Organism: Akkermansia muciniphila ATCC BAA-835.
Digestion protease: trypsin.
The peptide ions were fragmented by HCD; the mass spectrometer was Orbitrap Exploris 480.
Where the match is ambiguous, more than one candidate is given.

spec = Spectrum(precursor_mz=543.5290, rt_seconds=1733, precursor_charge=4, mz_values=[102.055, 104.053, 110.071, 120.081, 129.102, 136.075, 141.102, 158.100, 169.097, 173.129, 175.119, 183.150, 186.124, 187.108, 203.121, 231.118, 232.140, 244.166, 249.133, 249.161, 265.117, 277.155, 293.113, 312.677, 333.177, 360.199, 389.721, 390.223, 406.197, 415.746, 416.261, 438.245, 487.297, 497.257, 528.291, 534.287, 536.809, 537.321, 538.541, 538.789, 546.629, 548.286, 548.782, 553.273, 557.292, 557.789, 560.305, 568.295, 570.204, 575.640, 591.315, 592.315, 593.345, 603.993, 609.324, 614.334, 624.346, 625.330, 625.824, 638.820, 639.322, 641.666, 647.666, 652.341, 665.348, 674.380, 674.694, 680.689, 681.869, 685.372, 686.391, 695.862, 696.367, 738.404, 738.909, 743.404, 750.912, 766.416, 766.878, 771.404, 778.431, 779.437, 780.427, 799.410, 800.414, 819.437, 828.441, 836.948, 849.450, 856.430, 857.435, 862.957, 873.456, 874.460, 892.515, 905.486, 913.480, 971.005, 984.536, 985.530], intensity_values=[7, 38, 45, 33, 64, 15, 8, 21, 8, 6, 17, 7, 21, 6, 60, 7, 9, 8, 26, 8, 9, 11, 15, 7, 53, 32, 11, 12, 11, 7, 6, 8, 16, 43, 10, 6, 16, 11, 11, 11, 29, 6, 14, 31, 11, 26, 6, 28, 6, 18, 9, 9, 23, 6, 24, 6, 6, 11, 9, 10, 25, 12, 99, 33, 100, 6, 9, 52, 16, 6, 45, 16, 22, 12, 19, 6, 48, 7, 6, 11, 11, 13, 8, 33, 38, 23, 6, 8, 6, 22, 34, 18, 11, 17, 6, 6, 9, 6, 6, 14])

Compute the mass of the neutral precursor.
Mass (neutral) 2170.087 Da, computed as (m/z − 1.00728) × 4.

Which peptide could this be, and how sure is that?
MVDTSHEWIIERTGIVER [99%]

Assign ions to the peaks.
y1 at 175.119, y6 at 674.380, y7 2+ at 415.746, y9 2+ at 536.809, y10 2+ at 593.345, y11 2+ at 686.391, y12 2+ at 750.912, y13 2+ at 819.437, y13 3+ at 546.629, y14 2+ at 862.957, y14 3+ at 575.640, y15 2+ at 913.480, y15 3+ at 609.324, y16 3+ at 647.666, y17 3+ at 680.689, b2 at 231.118, y9-NH3 2+ at 528.291, a2 at 203.121, imm(E) at 102.055, imm(M) at 104.053, imm(H) at 110.071

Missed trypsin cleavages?
Count: 1. Location: after R12.

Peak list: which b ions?
b2.

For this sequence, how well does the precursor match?
Theoretical m/z = 543.5283, thus error = +1.3 ppm.

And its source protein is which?
Beta-ketoacyl-[acyl-carrier-protein] synthase III (fabH, B2UPJ0), residues 36 to 53.